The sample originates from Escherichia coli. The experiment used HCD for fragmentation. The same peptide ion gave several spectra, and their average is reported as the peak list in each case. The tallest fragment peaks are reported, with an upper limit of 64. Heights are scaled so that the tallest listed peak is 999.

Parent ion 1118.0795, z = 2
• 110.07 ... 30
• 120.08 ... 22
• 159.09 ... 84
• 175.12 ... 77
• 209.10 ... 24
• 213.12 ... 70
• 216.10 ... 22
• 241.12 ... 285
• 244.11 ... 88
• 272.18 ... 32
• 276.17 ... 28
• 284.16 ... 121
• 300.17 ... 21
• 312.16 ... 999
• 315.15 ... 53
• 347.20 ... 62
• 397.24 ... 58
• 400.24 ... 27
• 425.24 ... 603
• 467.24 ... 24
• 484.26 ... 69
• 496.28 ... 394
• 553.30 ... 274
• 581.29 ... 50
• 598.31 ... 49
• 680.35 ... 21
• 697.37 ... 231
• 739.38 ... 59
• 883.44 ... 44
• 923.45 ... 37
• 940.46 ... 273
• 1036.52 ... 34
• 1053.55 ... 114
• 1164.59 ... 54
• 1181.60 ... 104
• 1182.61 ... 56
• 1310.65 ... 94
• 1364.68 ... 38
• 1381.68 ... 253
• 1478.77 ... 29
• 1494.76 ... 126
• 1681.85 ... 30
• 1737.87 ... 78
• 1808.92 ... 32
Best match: IQ[+0.9840]ALAGWIAEQIGADVNHATR
Posterior probability: 0.99
Other contenders: n/a
Modified residues: deamidation on Q2 | Elemental formula: C98H155N29O31 | Theoretical neutral mass: 2234.1444 Da | Share of listed intensity explained: 42% | Cleavages seen: 15 of 20 | Protein match: Glycine--tRNA ligase beta subunit (glyS, P00961) | Position in protein: 368-388 | Order not shown by the fragments: I1-L4, G6-W7, A14-D15
Peak identities:
- 110.07: imm H
- 159.09: imm W
- 175.12: y1
- 209.10: int(HA)
- 244.11: int(GW)
- 272.18: int(WI-CO)
- 276.17: y2
- 300.17: int(WI)
- 315.15: int(AGW)
- 347.20: y3
- 467.24: y4-NH3
- 484.26: y4
- 581.29: y5-NH3
- 598.31: y5
- 680.35: y6-NH3
- 697.37: y6
- 739.38: y14-NH3(2+)
- 883.44: y8
- 923.45: y9-NH3
- 940.46: y9
- 1053.55: y10
- 1181.60: y11
- 1182.61: b11
- 1310.65: y12
- 1381.68: y13
- 1494.76: y14
- 1737.87: y16
- 1808.92: y17